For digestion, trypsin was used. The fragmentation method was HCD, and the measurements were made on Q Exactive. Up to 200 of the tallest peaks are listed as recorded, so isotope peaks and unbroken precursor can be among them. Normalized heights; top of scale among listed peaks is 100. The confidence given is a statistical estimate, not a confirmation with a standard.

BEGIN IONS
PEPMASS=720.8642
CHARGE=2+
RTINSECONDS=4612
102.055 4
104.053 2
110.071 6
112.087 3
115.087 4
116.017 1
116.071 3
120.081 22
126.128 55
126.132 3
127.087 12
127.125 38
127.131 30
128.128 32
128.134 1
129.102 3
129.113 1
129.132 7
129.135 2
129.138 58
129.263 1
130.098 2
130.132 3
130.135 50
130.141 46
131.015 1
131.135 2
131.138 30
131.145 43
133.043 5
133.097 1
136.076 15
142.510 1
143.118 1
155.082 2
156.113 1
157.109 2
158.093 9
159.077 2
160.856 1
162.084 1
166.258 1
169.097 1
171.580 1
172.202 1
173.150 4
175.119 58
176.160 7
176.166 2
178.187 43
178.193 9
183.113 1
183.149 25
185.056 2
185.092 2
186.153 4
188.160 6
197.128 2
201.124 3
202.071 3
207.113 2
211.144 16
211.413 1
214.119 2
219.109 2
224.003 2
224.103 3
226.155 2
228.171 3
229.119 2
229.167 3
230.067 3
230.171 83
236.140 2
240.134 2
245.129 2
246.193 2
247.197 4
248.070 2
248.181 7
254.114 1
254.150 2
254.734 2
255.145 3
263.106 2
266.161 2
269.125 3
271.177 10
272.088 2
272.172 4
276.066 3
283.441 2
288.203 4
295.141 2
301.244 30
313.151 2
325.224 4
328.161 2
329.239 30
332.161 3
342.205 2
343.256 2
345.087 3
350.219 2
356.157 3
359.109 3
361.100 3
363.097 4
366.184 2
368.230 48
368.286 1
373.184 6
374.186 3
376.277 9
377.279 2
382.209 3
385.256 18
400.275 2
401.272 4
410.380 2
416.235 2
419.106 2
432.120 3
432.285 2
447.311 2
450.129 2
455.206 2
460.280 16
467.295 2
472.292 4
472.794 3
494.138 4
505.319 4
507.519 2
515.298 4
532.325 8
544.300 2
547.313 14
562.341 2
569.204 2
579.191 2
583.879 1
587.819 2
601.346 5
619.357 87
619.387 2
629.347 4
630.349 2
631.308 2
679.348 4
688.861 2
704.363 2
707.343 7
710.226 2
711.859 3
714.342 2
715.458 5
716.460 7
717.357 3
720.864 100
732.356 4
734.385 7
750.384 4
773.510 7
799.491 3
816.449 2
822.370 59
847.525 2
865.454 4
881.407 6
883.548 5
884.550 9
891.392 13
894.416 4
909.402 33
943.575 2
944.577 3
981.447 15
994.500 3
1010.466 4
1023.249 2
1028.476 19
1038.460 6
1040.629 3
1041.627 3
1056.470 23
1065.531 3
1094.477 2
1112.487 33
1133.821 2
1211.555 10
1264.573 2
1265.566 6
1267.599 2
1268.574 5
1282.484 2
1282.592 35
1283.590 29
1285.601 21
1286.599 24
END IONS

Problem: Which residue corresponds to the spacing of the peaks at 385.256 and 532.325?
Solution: The observed gap, 147.069, agrees with the residue mass of phenylalanine (F), 147.068.

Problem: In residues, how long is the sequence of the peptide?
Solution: A total of 10 residues.

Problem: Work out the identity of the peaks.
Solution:
ion	m/z
y1	175.119
y2	288.203
y3	385.256
y4	532.325
y5	619.357
y6	734.385
y7	894.416
y8	981.447
y9	1112.487
b1	329.239
b2	460.280
b3	547.313
b4	707.343
b5	822.370
b6	909.402
b7	1056.470
y1-H2O	157.109
y1-NH3	158.093
y2-NH3	271.177
y3-NH3	368.230
y4-NH3	515.298
y5-H2O	601.346
y6-NH3	717.357
y9-H2O	1094.477
b6-H2O	891.392
b7-H2O	1038.460
a1	301.244
a2	432.285
a4	679.348
a6	881.407
a7	1028.476
p-H2O++	711.859
p++	720.864
internal PI-CO	183.149
internal PI	211.144
internal FP	245.129
internal SC[Carbamidomethyl]	248.070
internal C[Carbamidomethyl]D	276.066
internal SFP	332.161
internal SC[Carbamidomethyl]D-H2O	345.087
internal SC[Carbamidomethyl]D	363.097
internal SC[Carbamidomethyl]DS	450.129
internal MSC[Carbamidomethyl]D	494.138
immonium M	104.053
immonium R-NH3	112.087
immonium F	120.081
immonium R	129.113
immonium C(cam)	133.043
cleaved tag	230.171
reporter	126.128
reporter	126.132
reporter	127.125
reporter	127.131
reporter	128.128
reporter	128.134
reporter	129.132
reporter	129.135
reporter	129.138
reporter	130.132
reporter	130.135
reporter	130.141
reporter	131.135
reporter	131.138
reporter	131.145

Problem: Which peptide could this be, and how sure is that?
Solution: [TMT6plex]-VMSC[Carbamidomethyl]DSFPIR
Probability correct: 0.99